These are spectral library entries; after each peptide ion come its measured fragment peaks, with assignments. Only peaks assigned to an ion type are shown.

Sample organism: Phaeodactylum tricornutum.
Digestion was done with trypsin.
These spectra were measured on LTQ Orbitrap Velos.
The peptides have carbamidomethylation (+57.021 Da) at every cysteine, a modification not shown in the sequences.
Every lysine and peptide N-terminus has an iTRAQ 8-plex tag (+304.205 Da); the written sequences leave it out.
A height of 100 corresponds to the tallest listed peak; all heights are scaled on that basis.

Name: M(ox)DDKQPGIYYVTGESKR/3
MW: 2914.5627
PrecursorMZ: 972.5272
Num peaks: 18
175.119 4 y1
621.828 12 b5²⁺
682.298 9 b3
698.867 5 b7²⁺
755.408 10 b8²⁺
836.940 11 b9²⁺
837.458 11 y12²⁺
880.516 8 y5
918.467 8 b10²⁺
951.190 100 precursor-CH4SO³⁺
966.523 8 precursor-H2O³⁺
981.555 13 y6
1080.629 9 y7
1117.635 8 y14²⁺
1175.151 6 y15²⁺
1243.681 12 y8
1406.754 13 y9
1673.910 7 y12
Probability correct: 99%

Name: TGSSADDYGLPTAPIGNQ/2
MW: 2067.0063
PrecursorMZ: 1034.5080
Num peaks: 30
130.050 15 y1-NH3
136.076 16 imm Y
141.101 11 int AP-CO
147.076 52 y1
169.097 14 int AP
183.149 92 int LP-CO
211.144 34 int LP
244.093 15 y2-NH3
252.134 25 int PTA-H2O
261.120 18 y2
268.165 24 int GLP
270.145 16 int PTA
301.114 20 y3-NH3
318.140 23 y3
382.208 33 int PIGN
406.257 32 b1
431.224 15 y4
463.280 27 b2
511.250 24 y5-NH3
528.277 93 y5
550.311 17 b3
599.316 13 y6
637.342 22 b4
708.380 12 b5
823.406 39 b6
938.433 91 b7
1101.496 23 b8
1158.518 100 b9
1243.610 32 a10
1271.599 42 b10
Probability correct: 99%